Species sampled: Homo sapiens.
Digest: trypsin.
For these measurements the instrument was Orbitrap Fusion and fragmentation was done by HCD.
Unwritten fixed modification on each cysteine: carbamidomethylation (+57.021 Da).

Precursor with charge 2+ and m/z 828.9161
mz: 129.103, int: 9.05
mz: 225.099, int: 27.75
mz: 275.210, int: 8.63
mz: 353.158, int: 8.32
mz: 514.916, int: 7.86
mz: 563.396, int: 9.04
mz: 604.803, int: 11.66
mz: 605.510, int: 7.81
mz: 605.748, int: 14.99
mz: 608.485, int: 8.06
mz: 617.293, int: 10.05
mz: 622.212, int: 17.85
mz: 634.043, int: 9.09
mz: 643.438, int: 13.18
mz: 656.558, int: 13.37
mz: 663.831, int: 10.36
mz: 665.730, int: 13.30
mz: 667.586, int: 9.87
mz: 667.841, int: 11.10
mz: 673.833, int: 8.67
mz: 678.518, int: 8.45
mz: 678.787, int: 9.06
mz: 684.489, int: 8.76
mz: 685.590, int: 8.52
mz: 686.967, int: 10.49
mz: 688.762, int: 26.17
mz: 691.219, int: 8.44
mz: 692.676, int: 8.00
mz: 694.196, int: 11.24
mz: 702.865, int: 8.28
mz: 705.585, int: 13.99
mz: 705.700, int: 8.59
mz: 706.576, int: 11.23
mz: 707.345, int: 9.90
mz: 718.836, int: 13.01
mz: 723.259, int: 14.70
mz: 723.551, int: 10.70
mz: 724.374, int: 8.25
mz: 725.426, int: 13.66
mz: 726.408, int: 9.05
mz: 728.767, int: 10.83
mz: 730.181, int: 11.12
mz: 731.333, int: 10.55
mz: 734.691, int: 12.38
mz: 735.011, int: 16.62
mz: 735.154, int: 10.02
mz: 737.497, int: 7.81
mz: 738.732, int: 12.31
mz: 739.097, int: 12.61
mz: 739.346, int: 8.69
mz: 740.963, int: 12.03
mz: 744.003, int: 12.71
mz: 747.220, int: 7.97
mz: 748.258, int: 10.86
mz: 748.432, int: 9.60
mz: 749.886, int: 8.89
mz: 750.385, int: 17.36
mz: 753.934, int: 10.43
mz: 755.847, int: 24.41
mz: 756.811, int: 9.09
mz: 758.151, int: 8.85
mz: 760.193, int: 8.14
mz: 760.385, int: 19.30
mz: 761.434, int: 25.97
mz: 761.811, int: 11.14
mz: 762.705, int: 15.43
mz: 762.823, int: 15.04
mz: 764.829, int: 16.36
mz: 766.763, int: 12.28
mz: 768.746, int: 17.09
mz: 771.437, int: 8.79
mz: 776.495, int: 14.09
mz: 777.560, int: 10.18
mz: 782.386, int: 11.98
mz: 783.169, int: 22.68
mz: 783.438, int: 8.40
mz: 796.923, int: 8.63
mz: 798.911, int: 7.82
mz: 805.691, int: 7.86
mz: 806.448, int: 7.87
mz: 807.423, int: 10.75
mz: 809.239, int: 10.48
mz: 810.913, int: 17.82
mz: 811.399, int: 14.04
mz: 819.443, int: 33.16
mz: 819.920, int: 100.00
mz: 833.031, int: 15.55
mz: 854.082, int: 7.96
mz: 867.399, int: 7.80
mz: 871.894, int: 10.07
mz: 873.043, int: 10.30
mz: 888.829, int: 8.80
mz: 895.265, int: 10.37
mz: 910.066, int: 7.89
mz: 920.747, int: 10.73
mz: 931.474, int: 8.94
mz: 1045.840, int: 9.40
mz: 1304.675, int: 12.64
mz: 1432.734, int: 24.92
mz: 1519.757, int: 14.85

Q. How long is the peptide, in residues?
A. It contains 15 residues.

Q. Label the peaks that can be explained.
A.
  129.10 y1-18
  225.10 b2
  275.21 y2
  353.16 b4
  739.35 b8
  760.39 y14^2
  819.92 precursor-18^2
  867.40 b9
  1304.68 y11
  1432.73 y13
  1519.76 y14

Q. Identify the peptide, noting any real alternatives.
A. HSGASAEVQKEEEKK (99%)

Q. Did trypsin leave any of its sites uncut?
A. Count: 2. Location: after K10 and K14.